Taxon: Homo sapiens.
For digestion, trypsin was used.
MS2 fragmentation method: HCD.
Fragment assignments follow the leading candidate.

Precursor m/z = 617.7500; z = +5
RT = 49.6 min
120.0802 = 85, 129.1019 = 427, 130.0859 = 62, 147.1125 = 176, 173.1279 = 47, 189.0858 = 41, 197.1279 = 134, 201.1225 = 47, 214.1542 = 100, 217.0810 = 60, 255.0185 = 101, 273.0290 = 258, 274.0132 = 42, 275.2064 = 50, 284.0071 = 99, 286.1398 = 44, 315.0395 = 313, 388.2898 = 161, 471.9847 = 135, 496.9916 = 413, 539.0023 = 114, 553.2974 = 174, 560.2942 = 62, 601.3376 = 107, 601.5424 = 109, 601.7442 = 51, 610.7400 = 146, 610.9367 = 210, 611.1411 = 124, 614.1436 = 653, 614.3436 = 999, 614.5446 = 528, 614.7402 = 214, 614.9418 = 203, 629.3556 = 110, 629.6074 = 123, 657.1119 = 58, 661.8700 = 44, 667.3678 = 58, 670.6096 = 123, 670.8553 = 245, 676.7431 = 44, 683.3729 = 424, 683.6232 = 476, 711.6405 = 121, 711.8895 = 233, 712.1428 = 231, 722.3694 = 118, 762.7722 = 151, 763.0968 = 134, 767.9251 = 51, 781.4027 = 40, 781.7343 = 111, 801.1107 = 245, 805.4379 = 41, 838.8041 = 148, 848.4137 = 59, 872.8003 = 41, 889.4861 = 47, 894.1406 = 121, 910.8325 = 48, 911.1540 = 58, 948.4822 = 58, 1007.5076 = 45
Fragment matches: [(147.1125, "y1+"), (275.2064, "y2+"), (388.2898, "y3+"), (676.7431, "y16+++"), (762.7722, "y18+++"), (801.1107, "y19+++"), (838.8041, "y20+++"), (910.8325, "y22+++"), (129.1019, "y1-H2O+"), (130.0859, "y1-NH3+"), (553.2974, "b5-H2O+"), (667.3678, "b6-NH3+"), (781.4027, "b7-H2O+"), (214.1542, "a2+"), (614.1436, "p-H2O^5"), (614.3436, "p-NH3^5"), (614.5446, "p-NH3^5 M+1"), (614.7402, "p-NH3^5 M+2"), (614.9418, "p-NH3^5 M+3")]
Ranked matches:
- QLLSELDEEKKIRLRLQM[+15.9949]EVNDIKK	strong
Modified residues: oxidation on M18
Molecular formula: C133H234N38O43S
Backbone bonds with an ion: 8 of 24
From protein: SH3 domain-containing kinase-binding protein 1 (SH3KBP1, Q96B97)
Residues: 636-660
Observed mass: 3083.714 Da